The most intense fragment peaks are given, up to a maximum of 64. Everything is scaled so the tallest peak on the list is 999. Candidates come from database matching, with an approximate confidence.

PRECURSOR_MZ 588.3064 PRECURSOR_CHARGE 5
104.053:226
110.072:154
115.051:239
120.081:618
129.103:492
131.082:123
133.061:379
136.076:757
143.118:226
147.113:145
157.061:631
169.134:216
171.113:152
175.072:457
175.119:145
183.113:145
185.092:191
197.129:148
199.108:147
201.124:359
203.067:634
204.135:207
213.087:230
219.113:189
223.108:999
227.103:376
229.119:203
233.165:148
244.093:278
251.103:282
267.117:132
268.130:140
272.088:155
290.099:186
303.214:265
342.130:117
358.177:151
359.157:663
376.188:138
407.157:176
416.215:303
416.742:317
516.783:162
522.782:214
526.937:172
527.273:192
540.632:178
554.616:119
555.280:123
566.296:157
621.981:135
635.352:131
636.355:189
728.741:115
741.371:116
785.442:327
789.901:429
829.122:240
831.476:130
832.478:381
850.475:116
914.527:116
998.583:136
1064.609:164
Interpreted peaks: 133.06 y1 +N; 359.16 y3 +PE; 555.28 y5 +PV; 850.48 y15(2+); 914.53 y16(2+) +K; 728.74 y19(3+) +DQI; 785.44 y21(3+) +GL; 829.12 y22(3+) +M; 203.07 b2 +SD; 290.10 b3 +S; 115.05 y1-H2O; 244.09 y2-H2O; 342.13 y3-NH3; 272.09 b3-H2O; 175.07 a2; 104.05 M immonium; 110.07 H immonium; 136.08 Y immonium
Sequence: SDSYMGLDQIKPLKLEVHEAKPVPEN, good
Modified residues: none | Chemical formula: C130H209N33O42S | Theoretical neutral mass: 2936.4954 Da | Error: +0.1 ppm | Explained intensity: 32% | Cleavages seen: 10 of 25 | Protein match: Translocation protein SEC63 homolog (SEC63, Q9UGP8) | Species: Homo sapiens | Order taken from the database: S1-D2, G6-L7, D8-I10, P12-K21, P22-V23, P24-E25

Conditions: Material from Homo sapiens was analysed. Experimental condition: material: bladder tissue; method: LC-MS/MS, Q Exactive HF. The method of fragmentation was HCD.